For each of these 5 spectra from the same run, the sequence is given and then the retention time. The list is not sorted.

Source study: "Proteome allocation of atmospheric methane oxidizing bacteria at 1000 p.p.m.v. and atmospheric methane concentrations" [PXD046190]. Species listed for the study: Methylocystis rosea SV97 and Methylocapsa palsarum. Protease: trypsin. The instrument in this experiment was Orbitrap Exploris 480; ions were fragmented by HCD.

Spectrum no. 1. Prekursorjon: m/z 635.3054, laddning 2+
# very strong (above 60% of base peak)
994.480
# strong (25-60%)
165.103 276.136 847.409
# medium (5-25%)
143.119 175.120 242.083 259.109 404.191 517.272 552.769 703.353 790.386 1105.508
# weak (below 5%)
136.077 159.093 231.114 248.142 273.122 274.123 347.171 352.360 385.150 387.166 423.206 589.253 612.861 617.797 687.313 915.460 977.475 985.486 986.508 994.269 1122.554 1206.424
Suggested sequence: FQFGSWIGGDR
Probability: 99%
Other contenders: -
Labelled peaks:
  159.09 Imm-W
  175.12 y(1)
  248.14 a(2)
  259.11 b(2)-NH3
  273.12 y(2)-NH3
  274.12 SW internal
  276.14 b(2)
  347.17 y(3)
  387.17 y(4)-NH3
  404.19 y(4)
  423.21 b(3)
  517.27 y(5)
  552.77 y(10)-H2O^2
  703.35 y(6)
  790.39 y(7)
  847.41 y(8)
  994.48 y(9)
  1105.51 y(10)-NH3
Retention time: 35.5 min

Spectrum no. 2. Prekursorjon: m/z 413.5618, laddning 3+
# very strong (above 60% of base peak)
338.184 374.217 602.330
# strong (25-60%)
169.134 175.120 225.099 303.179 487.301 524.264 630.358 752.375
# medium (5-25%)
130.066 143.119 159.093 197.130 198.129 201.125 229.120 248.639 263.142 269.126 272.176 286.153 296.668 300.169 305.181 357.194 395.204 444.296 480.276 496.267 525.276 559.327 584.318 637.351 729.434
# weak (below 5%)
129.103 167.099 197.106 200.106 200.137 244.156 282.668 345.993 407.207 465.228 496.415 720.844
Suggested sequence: SHLWIDLAQR
Probability: 99%
Other contenders: -
Labelled peaks:
  159.09 Imm-W
  175.12 y(1)
  197.11 a(2)
  200.11 AQ internal
  201.13 ID-CO internal
  225.10 b(2)
  229.12 ID internal
  244.16 y(4)^2
  286.15 y(2)-NH3
  303.18 y(2)
  338.18 b(3)
  357.19 y(3)-NH3
  374.22 y(3)
  487.30 y(4)
  496.27 a(4)
  524.26 b(4)
  584.32 y(5)-H2O
  602.33 y(5)
  637.35 b(5)
  752.38 b(6)
Retention time: 30.3 min

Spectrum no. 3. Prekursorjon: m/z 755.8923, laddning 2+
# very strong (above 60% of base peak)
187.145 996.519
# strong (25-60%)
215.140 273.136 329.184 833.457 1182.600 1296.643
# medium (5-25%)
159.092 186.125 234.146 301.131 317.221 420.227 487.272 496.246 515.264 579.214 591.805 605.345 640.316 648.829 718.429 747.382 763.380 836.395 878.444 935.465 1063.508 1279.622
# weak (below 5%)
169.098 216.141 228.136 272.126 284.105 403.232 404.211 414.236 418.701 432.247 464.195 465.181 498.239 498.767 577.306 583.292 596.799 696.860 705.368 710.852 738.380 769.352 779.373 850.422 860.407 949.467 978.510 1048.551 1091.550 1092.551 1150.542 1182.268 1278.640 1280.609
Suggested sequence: TLNWYDLK[Carbamidomethyl]WSK
Probability: 90%
Other contenders: -
Labelled peaks:
  159.09 Imm-W
  187.15 a(2)
  215.14 b(2)
  228.14 LN internal
  234.15 y(2)
  273.14 NW-CO internal
  301.13 NW internal
  329.18 b(3)
  414.24 DLK[Carbamidomethyl] internal
  420.23 y(3)
  464.20 NWY internal
  465.18 WYD internal
  487.27 a(4)
  498.24 b(4)-NH3
  498.77 y(7)^2
  515.26 b(4)
  577.31 YDLK[Carbamidomethyl] internal
  583.29 y(8)-NH3^2
  591.81 y(8)^2
  605.35 y(4)
  640.32 y(9)-NH3^2
  648.83 y(9)^2
  696.86 y(10)-NH3^2
  705.37 y(10)^2
  718.43 y(5)
  747.38 precursor-NH3^2
  833.46 y(6)
  978.51 y(7)-H2O
  996.52 y(7)
  1091.55 b(8)
  1092.55 b(8) M+1
  1182.60 y(8)
  1278.64 y(9)-H2O
  1279.62 y(9)-NH3
  1296.64 y(9)
Retention time: 32.8 min

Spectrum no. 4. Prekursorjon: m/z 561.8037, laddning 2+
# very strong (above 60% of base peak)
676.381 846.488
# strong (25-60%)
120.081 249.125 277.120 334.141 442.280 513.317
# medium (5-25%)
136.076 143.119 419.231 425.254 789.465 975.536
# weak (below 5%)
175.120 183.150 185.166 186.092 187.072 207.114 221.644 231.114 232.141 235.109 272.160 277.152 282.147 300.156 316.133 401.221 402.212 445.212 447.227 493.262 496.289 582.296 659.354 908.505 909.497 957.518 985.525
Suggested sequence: FEGLYAPIGR
Probability: 99%
Other contenders: -
Labelled peaks:
  120.08 Imm-F
  136.08 Imm-Y
  175.12 y(1)
  187.07 EG internal
  207.11 YA-CO internal
  232.14 y(2)
  235.11 YA internal
  249.13 a(2)
  277.12 b(2)
  282.15 EGL-H2O internal
  300.16 EGL internal
  316.13 b(3)-H2O
  334.14 b(3)
  419.23 a(4)
  425.25 y(4)-NH3
  442.28 y(4)
  447.23 b(4)
  496.29 y(5)-NH3
  513.32 y(5)
  659.35 y(6)-NH3
  676.38 y(6)
  789.47 y(7)
  846.49 y(8)
  957.52 y(9)-H2O
  975.54 y(9)
Retention time: 32.0 min

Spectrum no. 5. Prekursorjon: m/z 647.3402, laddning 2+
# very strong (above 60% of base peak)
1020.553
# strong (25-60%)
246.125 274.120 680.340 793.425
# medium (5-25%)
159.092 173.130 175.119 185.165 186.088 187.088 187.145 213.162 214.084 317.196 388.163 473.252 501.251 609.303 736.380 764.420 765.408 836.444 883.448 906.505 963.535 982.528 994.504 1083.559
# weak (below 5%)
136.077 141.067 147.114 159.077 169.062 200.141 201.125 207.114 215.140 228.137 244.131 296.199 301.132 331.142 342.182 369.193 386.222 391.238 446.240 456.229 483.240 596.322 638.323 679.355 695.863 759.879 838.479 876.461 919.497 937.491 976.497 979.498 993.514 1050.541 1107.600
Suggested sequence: SWGGLLAYEAAR
Probability: 90%
Other contenders: -
Labelled peaks:
  136.08 Imm-Y
  159.09 Imm-W
  175.12 y(1)
  228.14 GGL internal
  246.13 a(2)
  274.12 b(2)
  301.13 WGG internal
  317.20 y(3)
  331.14 b(3)
  388.16 b(4)
  446.24 y(4)
  473.25 a(5)
  483.24 b(5)-H2O
  501.25 b(5)
  596.32 b(6)-H2O
  609.30 y(5)
  638.32 precursor-H2O^2
  680.34 y(6)
  793.43 y(7)
  906.51 y(8)
  963.54 y(9)
  1020.55 y(10)
Retention time: 34.1 min